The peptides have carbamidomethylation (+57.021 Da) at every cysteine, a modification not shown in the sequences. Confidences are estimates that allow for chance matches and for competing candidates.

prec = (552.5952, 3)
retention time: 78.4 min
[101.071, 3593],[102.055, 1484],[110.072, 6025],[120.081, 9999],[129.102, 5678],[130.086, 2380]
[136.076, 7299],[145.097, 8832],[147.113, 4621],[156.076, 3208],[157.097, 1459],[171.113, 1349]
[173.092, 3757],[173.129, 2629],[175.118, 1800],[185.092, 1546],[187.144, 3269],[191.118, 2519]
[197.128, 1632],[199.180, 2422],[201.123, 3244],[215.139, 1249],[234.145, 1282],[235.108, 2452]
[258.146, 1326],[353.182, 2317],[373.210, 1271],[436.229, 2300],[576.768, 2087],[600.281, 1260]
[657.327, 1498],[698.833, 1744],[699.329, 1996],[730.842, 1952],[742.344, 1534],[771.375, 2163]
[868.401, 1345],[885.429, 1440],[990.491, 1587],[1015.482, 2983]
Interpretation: TASPFHFETTNFEK
Posterior probability: 90%
Elemental formula: C76H106N18O24
Monoisotopic mass: 1654.7627 Da
Precursor error: +0.6 ppm
Matched intensity: 52%
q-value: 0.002
Neutral mass: 1654.764 Da
Specificity: one end was not made by the enzyme
Fragment ions:
[101.071, 3593] <unknown>,[102.055, 1484] <imm E>,[110.072, 6025] <imm H>,[120.081, 9999] <imm F>,[129.102, 5678] <y1-18>,[130.086, 2380] <y1-17>
[136.076, 7299] <unknown>,[145.097, 8832] <a2>,[147.113, 4621] <y1>,[156.076, 3208] <unknown>,[157.097, 1459] <int SP-28>,[171.113, 1349] <unknown>
[173.092, 3757] <b2>,[173.129, 2629] <unknown>,[175.118, 1800] <unknown>,[185.092, 1546] <int SP>,[187.144, 3269] <unknown>,[191.118, 2519] <unknown>
[197.128, 1632] <unknown>,[199.180, 2422] <unknown>,[201.123, 3244] <unknown>,[215.139, 1249] <unknown>,[234.145, 1282] <unknown>,[235.108, 2452] <unknown>
[258.146, 1326] <y2-18>,[353.182, 2317] <unknown>,[373.210, 1271] <unknown>,[436.229, 2300] <unknown>,[576.768, 2087] <y9(2+)>,[600.281, 1260] <unknown>
[657.327, 1498] <unknown>,[698.833, 1744] <y11(2+)>,[699.329, 1996] <y11(2+) iso1>,[730.842, 1952] <unknown>,[742.344, 1534] <y12(2+)>,[771.375, 2163] <unknown>
[868.401, 1345] <y7>,[885.429, 1440] <unknown>,[990.491, 1587] <unknown>,[1015.482, 2983] <y8>

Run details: Proteolytic enzyme: trypsin. MS2 fragmentation method: HCD.